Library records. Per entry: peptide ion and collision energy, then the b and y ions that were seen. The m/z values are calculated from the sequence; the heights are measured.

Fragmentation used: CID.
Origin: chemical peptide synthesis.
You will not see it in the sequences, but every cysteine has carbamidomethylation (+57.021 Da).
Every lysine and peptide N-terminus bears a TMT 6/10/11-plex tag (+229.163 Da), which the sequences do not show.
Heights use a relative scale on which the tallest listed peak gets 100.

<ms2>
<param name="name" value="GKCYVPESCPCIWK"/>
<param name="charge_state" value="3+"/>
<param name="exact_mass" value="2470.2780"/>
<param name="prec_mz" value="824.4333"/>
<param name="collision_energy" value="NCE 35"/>
<x>376.276 402.744 466.765 484.275 533.810 546.780 562.355 582.336 644.450 646.857 654.818 675.439 690.373 703.344 770.389 804.480 835.470 898.930 932.523 955.472 967.544 1048.512 1066.612 1092.553 1093.054 1179.585 1292.707 1308.628 1379.739 1405.681 1504.749 1539.770</x>
<RelativeIntensity>17 5 12 29 78 2 39 1 3 29 1 15 13 28 100 5 5 23 56 10 6 3 35 5 4 13 4 3 4 32 1 4</RelativeIntensity>
<assignment>"y1" "b3++" "y5++" "b4++" "b5++" "y6++" "y2" "b6++" "b2" "b7++" "y8++" "y3" "b8++" "y9++" "b9++" "b3" "y4" "b11++" "y5" "b12++" "b4" "b13++" "b5" "y6" "y13++" "y7" "b7" "y8" "b8" "y9" "y10" "b9"</assignment>
</ms2>

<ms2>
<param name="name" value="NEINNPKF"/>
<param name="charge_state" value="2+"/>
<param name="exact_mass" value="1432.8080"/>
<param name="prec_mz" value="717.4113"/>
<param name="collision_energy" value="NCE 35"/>
<x>344.213 473.256 481.287 523.344 545.808 586.340 620.397 634.872 700.383 734.440 814.426 848.483 911.478 961.567 1090.609</x>
<RelativeIntensity>10 28 1 6 4 18 60 100 39 12 32 23 3 20 7</RelativeIntensity>
<assignment>"b1" "b2" "y6++" "y2" "y7++" "b3" "y3" "b7++" "b4" "y4" "b5" "y5" "b6" "y6" "y7"</assignment>
</ms2>

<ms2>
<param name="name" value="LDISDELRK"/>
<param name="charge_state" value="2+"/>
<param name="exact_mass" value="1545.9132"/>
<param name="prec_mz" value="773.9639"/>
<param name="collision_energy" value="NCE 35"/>
<x>343.254 376.276 387.755 445.269 458.281 488.785 532.377 545.327 571.365 586.330 602.840 645.461 658.397 889.530 902.467 976.562 1015.551 1089.646 1171.652 1204.673</x>
<RelativeIntensity>23 50 9 2 100 5 4 71 20 10 9 71 18 7 44 20 11 58 21 21</RelativeIntensity>
<assignment>"b1" "y1" "y4++" "y5++" "b2" "y6++" "y2" "y7++" "b3" "b8++" "y8++" "y3" "b4" "y5" "b6" "y6" "b7" "y7" "b8" "y8"</assignment>
</ms2>

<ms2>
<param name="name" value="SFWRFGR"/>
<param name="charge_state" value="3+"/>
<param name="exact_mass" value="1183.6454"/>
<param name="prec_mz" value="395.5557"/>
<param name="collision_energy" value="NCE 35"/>
<x>175.119 190.108 232.140 268.159 317.202 361.198 379.209 403.729 434.732 464.271 477.263 505.774 535.310 650.350</x>
<RelativeIntensity>13 8 21 4 18 12 100 43 16 92 14 40 2 19</RelativeIntensity>
<assignment>"y1" "y3++" "y2" "y4++" "b1" "y5++" "y3" "b4++" "y6++" "b2" "b5++" "b6++" "y4" "b3"</assignment>
</ms2>

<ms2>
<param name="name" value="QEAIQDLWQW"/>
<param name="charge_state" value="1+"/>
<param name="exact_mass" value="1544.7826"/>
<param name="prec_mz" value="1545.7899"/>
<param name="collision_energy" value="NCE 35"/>
<x>487.271 558.308 671.393 799.451 914.478 1027.562 1213.641 1341.700</x>
<RelativeIntensity>8 16 20 19 100 80 66 96</RelativeIntensity>
<assignment>"b2" "b3" "b4" "b5" "b6" "b7" "b8" "b9"</assignment>
</ms2>

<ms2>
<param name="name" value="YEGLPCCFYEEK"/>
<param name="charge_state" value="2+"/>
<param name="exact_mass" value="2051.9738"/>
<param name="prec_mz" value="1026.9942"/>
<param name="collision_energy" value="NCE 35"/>
<x>376.276 393.234 505.318 522.276 552.765 579.298 634.361 681.307 692.382 737.849 789.434 797.424 944.493 949.465 1104.523 1109.496 1256.564 1264.554 1361.607 1419.627 1474.691 1531.712 1548.670 1660.755 1677.713</x>
<RelativeIntensity>11 11 9 25 2 34 8 5 54 1 4 12 10 8 5 4 8 6 100 4 3 20 6 6 8</RelativeIntensity>
<assignment>"y1" "b1" "y2" "b2" "y6++" "b3" "y3" "y8++" "b4" "y9++" "b5" "y4" "y5" "b6" "y6" "b7" "b8" "y7" "y8" "b9" "y9" "y10" "b10" "y11" "b11"</assignment>
</ms2>

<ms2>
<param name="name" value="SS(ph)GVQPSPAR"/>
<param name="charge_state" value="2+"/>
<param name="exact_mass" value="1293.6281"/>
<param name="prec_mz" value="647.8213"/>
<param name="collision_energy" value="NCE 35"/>
<x>246.156 264.150 317.202 343.209 377.714 430.241 484.201 489.724 527.294 541.222 640.290 655.352 754.421 768.349 811.442 865.402 952.434 978.440 1120.524</x>
<RelativeIntensity>2 1 10 17 4 9 22 4 100 6 24 40 9 80 100 2 3 3 9</RelativeIntensity>
<assignment>"y2" "y5++" "b1" "y3" "y7++" "y4" "b2" "y9++" "y5" "b3" "b4" "y6" "y7" "b5" "y8" "b6" "b7" "y9" "b9"</assignment>
</ms2>

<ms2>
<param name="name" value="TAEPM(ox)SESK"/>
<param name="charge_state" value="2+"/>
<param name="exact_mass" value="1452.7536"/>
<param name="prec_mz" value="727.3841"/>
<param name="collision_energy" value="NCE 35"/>
<x>331.218 376.276 402.255 462.239 463.308 531.298 592.350 628.350 679.382 775.386 826.418 862.418 923.471 991.460 1052.513 1078.492 1123.550</x>
<RelativeIntensity>11 6 15 4 25 100 3 3 10 2 1 1 66 16 9 4 13</RelativeIntensity>
<assignment>"b1" "y1" "b2" "y6++" "y2" "b3" "y3" "b4" "y4" "b5" "y5" "b6" "y6" "b7" "y7" "b8" "y8"</assignment>
</ms2>

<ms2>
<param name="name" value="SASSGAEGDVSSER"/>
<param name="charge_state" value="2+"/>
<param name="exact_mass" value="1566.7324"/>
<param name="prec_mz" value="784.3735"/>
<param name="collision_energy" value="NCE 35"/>
<x>317.202 388.239 391.194 439.696 475.271 478.226 503.725 547.241 562.303 577.294 619.325 626.276 690.362 692.321 749.342 819.405 876.426 878.385 949.422 991.453 1006.444 1090.521 1093.476 1177.553 1180.508 1251.545 1264.585 1393.628</x>
<RelativeIntensity>6 9 3 2 3 4 3 3 8 95 15 14 14 7 46 27 6 10 1 100 17 18 11 5 13 11 2 12</RelativeIntensity>
<assignment>"b1" "b2" "y3" "y8++" "b3" "y4" "y10++" "y11++" "b4" "y5" "b5" "y13++" "b6" "y6" "y7" "b7" "b8" "y8" "y9" "b9" "y10" "b10" "y11" "b11" "y12" "y13" "b12" "b13"</assignment>
</ms2>